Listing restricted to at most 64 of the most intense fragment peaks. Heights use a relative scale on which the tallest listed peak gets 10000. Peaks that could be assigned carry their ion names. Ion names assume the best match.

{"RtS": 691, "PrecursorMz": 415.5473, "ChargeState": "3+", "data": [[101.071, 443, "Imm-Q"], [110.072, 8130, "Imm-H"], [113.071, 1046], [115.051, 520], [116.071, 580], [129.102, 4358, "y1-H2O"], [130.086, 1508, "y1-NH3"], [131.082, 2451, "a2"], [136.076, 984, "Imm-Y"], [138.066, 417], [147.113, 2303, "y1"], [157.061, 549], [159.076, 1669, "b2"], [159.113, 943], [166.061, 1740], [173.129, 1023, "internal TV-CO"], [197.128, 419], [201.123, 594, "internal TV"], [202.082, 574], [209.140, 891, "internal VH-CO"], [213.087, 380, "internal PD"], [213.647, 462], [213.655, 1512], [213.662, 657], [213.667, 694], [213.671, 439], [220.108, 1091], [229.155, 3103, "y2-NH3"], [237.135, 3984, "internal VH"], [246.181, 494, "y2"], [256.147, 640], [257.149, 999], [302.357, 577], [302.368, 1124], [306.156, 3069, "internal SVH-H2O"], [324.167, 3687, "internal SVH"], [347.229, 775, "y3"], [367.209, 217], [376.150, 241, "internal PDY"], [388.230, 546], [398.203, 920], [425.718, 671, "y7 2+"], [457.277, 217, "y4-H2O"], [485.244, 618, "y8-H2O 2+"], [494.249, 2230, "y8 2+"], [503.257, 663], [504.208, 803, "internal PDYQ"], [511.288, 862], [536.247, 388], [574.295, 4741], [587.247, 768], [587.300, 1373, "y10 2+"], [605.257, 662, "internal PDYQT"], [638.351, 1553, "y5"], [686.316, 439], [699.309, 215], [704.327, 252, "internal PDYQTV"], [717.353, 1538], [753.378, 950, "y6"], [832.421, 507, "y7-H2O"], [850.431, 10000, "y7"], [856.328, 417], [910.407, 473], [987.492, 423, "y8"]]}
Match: ASVHPDYQTVK, probability 0.99
Chemical formula: C55H85N15O18; Theoretical neutral mass: 1243.6197 Da; Organism: Legionella pneumophila

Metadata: The sample comes from Legionella pneumophila. Proteins were proteolysed with trypsin. Fragment spectra were generated by HCD and measured on Q Exactive.